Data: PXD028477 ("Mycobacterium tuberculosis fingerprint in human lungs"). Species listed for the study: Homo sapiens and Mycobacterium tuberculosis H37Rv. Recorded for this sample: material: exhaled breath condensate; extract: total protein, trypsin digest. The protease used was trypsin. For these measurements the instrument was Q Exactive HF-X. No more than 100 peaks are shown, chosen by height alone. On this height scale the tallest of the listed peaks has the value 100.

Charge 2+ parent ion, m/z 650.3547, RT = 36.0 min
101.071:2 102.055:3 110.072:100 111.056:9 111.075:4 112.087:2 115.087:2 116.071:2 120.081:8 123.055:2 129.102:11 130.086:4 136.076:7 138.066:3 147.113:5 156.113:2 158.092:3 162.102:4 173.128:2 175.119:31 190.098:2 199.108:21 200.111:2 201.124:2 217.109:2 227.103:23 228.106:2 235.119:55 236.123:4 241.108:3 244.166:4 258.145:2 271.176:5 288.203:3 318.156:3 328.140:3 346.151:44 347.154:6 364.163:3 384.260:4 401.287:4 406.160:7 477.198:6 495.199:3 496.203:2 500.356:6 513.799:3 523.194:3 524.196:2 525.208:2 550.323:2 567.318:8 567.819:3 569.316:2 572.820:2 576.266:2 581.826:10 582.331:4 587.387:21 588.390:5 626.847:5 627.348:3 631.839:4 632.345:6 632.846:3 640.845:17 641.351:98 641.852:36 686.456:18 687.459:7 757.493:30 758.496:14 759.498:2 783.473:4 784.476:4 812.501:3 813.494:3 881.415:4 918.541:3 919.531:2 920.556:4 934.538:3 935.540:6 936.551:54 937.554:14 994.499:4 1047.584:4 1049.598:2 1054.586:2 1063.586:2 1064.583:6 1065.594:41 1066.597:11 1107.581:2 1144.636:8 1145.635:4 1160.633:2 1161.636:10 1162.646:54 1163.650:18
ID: no reliable match